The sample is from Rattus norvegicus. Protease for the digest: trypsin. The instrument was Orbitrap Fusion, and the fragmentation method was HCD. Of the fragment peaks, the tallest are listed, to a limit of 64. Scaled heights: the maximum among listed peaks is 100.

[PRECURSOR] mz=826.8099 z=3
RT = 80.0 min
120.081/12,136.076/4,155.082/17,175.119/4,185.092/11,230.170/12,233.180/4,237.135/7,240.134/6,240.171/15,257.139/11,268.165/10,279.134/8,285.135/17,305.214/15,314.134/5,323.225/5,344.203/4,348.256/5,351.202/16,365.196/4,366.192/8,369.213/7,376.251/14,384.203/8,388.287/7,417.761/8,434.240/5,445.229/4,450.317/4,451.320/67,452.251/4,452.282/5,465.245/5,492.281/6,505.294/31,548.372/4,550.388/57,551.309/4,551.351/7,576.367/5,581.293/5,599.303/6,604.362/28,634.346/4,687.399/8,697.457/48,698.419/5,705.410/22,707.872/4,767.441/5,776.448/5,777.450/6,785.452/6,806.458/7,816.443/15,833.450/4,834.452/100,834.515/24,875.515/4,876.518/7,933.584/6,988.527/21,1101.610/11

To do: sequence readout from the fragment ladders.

The precursor at m/z 826.8099, charge 3+, has a neutral mass of 2477.408 Da.

y ions read from the C-terminal end; the starting point is water plus a proton (19.018):
y1 451.320: +432.302 = K(+304.21)
y2 550.388: +99.068 = V
y3 697.457: +147.069 = F
y4 834.515: +137.058 = H
y5 933.584: +99.069 = V
Subtracting the last y ion from MH+: 1544.83 = unidentified residues

b ladder (N-terminus first), start = proton (1.007):
b1 376.251: +375.244 = A with the terminal +304.21
b2 505.294: +129.043 = E
b3 604.362: +99.068 = V
b4 705.410: +101.048 = T
b5 834.452: +129.042 = E
b7 988.527: +154.075 = a gap, perhaps G + P
b8 1101.610: +113.083 = L/I

Given the precursor mass, the b ion at 1101.610 and the y ion at 933.584 break bonds that are 444.23 apart: unidentified residues

That gives [+304.2071]-AEVTE[154.075]L[444.23]VHFVK[+304.2071]; these steps do not settle the rest. I and L are not distinguished.

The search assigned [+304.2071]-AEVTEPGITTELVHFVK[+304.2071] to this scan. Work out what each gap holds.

154.075: PG, 154.074 by calculation
444.23: TTEL, 444.222 by calculation
Peptide mass: 2477.403 Da (calculated).

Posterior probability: 0.99
Marked peaks: {"120.08": "immonium F", "155.08": "int(PG)", "237.14": "int(VH)", "257.14": "int(HF-28)", "268.17": "int(PGI)", "285.14": "int(HF)", "305.21": "intact tag", "348.26": "a1", "369.21": "int(PGIT)", "376.25": "b1", "384.20": "int(VHF)", "417.76": "y4^2", "445.23": "int(ITTE)", "451.32": "y1", "505.29": "b2", "550.39": "y2", "576.37": "a3", "599.30": "int(PGITTE)", "604.36": "b3", "687.40": "b4-18", "697.46": "y3", "705.41": "b4", "806.46": "a5", "816.44": "b5-18", "834.45": "b5", "834.52": "y4", "933.58": "y5", "988.53": "b7", "1101.61": "b8"}